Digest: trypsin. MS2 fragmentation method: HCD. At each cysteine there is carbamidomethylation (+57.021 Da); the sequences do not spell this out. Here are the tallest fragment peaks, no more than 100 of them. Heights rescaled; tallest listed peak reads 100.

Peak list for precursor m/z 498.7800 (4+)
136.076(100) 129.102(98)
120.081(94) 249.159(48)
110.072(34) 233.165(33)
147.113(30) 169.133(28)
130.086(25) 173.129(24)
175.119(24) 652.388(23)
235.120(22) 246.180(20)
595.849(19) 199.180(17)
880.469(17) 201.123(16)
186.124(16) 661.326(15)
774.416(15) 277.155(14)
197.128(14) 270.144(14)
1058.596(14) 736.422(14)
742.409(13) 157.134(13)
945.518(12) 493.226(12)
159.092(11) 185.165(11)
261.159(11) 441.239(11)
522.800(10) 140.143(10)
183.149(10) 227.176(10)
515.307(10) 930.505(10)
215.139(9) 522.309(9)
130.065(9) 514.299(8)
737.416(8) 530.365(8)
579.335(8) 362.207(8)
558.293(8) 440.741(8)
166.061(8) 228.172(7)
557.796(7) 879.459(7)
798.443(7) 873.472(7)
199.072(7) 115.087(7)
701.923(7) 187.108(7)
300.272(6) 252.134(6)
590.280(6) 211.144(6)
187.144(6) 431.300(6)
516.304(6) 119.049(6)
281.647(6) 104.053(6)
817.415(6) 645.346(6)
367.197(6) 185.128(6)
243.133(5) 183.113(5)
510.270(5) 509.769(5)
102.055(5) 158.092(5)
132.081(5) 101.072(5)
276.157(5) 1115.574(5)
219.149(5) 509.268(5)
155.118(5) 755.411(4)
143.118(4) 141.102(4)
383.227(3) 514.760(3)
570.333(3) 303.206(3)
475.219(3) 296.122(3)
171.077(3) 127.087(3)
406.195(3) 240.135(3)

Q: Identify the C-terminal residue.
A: K, lysine.

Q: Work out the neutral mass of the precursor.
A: Taking the proton mass 1.00728 off the m/z and then multiplying by 4 gives 1991.091 Da.

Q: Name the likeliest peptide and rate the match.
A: YIESPVLFLREDVGKVK (0.90)

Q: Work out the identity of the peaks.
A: 136.076 (immonium Y); 129.102 (y1-H2O); 120.081 (immonium F); 249.159 (a2); 147.113 (y1); 130.086 (y1-NH3); 652.388 (y11²⁺); 246.180 (y2); 595.849 (y10²⁺); 277.155 (b2); 493.226 (b4); 522.309 (y9²⁺); 530.365 (y5); 228.172 (y2-H2O); 701.923 (y12²⁺); 590.280 (b5); 431.300 (y4); 102.055 (immonium E); 475.219 (b4-H2O); 406.195 (b3)

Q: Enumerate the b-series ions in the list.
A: b2, b3, b4 and b5.

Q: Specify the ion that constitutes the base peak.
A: The peak at m/z 136.076 is assigned to immonium Y, which represents the immonium ion of tyrosine.